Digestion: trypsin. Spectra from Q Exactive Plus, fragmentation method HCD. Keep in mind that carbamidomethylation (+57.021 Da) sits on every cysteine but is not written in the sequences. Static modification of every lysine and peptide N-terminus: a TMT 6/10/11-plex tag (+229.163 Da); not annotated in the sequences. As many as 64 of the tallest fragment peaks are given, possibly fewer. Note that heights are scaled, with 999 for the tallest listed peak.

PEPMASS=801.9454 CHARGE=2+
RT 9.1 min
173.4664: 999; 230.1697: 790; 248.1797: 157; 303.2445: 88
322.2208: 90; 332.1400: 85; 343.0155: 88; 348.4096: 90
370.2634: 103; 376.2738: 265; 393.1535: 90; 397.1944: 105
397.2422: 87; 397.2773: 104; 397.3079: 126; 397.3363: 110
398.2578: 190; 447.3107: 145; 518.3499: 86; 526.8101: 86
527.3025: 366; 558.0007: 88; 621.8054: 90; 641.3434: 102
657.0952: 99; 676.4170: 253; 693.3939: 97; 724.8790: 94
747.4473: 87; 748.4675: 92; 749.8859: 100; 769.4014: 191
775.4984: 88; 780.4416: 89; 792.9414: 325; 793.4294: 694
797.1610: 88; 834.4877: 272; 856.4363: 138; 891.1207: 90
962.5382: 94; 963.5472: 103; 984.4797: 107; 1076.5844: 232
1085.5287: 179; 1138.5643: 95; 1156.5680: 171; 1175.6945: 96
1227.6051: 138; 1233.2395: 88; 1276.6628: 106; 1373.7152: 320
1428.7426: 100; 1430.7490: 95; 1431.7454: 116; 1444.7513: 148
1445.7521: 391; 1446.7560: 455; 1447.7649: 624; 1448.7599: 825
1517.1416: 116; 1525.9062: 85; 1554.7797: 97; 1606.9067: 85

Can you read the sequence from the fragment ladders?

The precursor at m/z 801.9454 with charge 2+ has a neutral mass of 1601.876 Da.

y ions: C-terminus first, starting mass water plus a proton (19.018):
y1 376.2738: +357.2560 = K(+229.16)
y2 447.3107: +71.0369 = A
y3 518.3499: +71.0392 = A
y5 676.4170: +158.0671 = a gap (could be A + S, or G + T, in either order)
y6 747.4473: +71.0303 = A
y7 834.4877: +87.0404 = S
y8 962.5382: +128.0505 = Q
y9 1076.5844: +114.0462 = N
y11 1276.6628: +200.0784 = a gap (could be A + E, in either order)
Step from the last y ion to MH+: 326.22 = P with the terminal +229.16

b ladder, starting at 1.007 for a proton, read from the N-terminus:
b2 398.2578: +397.2505 = a gap (could be A + P, after taking off the terminal +229.16, in either order)
b3 527.3025: +129.0447 = E
b4 641.3434: +114.0409 = N
b5 769.4014: +128.0580 = Q
b6 856.4363: +87.0349 = S
b(n) 984.4797: +128.0434 = a gap (could be Q, or A + G, in either order)
b(n) 1085.5287: +101.0490 = T
b(n) 1156.5680: +71.0393 = A
b(n) 1227.6051: +71.0371 = A
Between the last b ion and the whole peptide (MH+ - H2O): 357.27 = K(+229.16)

Given the precursor mass, the b ion at 398.2578 and the y ion at 1276.6628 break bonds that are 71.03 apart: A
Given the precursor mass, the b ion at 984.4797 and the y ion at 676.4170 break bonds that are 57.01 apart: G

The spectrum is assigned to PAENQSAGTAAK, calculated mass 1601.878 Da.

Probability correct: 99%
Ion assignments: 230.1697 = tag ion, 793.4294 = parent-17(2+), 527.3025 = b3, 792.9414 = parent-18(2+), 834.4877 = y7, 376.2738 = y1, 676.4170 = y5, 1076.5844 = y9, 769.4014 = b5, 398.2578 = b2, 1085.5287 = b9, 1156.5680 = b10, 447.3107 = y2, 1227.6051 = b11, 856.4363 = b6, 984.4797 = b8, 1276.6628 = y11, 963.5472 = y8 M+1, 370.2634 = a2, 641.3434 = b4, 1138.5643 = b10-18, 962.5382 = y8, 747.4473 = y6, 518.3499 = y3